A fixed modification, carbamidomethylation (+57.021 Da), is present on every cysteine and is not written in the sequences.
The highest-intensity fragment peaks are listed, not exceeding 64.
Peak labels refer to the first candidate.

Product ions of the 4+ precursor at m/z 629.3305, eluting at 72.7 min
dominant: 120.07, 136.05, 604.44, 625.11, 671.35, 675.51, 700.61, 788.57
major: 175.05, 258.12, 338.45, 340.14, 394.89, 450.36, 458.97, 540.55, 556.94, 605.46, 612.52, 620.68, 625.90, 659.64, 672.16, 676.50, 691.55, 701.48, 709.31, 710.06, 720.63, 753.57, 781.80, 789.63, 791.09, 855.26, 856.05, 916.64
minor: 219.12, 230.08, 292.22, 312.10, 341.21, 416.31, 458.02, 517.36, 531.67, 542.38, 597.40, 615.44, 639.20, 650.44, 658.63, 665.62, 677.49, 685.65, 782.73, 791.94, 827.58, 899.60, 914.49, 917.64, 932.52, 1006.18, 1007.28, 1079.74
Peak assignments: 175.05 is y1 +R, 416.31 is y3 +IK, 517.36 is y4 +T, 604.44 is y5 +S, 675.51 is y6 +A, 338.45 is y6^2+, 788.57 is y7 +L, 916.64 is y8 +Q, 458.97 is y8^2+, 540.55 is y9^2+ +Y, 1006.18 is y17^2+, 671.35 is y17^3+, 258.12 is b2 +QE, 615.44 is b10-H2O^2+, 791.09 is b13-H2O^2+, 230.08 is a2, 1079.74 is y9 or y18^2+, 625.11 is prec-H2O^4+, 120.07 is imm(F), 136.05 is imm(Y), 605.46 is y5 M+1, 676.50 is y6 M+1, 789.63 is y7 M+1, 917.64 is y8 M+1
Candidate: QEVFPVREDFSTYQLASTIKR (confidence 99%)
Modified residues: none
Molecular formula: C113H176N30O35
Error: +0.6 ppm
Explained intensity: 54%
Bond coverage: 10 of 20
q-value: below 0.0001
Protein: Uncharacterized protein (TGME49_227000, S8F125)
Residues: 904-924
Observed mass: 2513.293 Da

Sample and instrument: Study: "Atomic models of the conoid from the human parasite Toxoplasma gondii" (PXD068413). Organism: Toxoplasma gondii. Protease for the digest: trypsin. Run on Orbitrap Eclipse. Low-resolution MS/MS; allow 0.5 m/z on fragment masses.